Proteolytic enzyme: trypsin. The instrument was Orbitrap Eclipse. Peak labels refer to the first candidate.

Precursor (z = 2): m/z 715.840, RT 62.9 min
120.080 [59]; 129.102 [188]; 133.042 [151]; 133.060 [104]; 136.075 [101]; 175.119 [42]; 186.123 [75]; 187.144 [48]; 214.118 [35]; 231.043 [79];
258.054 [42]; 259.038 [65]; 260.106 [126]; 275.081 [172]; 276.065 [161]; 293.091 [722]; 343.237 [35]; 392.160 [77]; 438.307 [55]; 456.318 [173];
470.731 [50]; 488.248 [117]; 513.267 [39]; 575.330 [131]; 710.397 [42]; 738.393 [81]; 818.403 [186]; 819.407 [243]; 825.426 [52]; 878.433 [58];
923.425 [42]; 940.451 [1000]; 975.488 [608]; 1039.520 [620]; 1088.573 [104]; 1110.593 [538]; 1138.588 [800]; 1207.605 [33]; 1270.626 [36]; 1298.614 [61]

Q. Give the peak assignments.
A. 940.451 = b8, 1138.588 = b10, 293.091 = y2, 1039.520 = b9, 1110.593 = a10, 275.081 = y2-H2O, 276.065 = y2-NH3, 133.042 = C(cam) immonium, 575.330 = b5, 260.106 = internal-VC[Carbamidomethyl], 133.060 = y1, 136.075 = Y immonium, 738.393 = b6, 392.160 = y3, 1298.614 = b11, 120.080 = F immonium, 825.426 = b7, 470.731 = b8(2+), 923.425 = b8-NH3, 710.397 = a6, 1270.626 = a11

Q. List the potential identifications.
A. RTIGFYSDVVC[Carbamidomethyl]N (99%)

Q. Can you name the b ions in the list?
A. b5, b6, b7, b8, b9, b10 and b11.

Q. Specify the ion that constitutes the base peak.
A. That's b8 at m/z 940.451, in other words the first 8 residues (RTIGFYSD), charge 1+.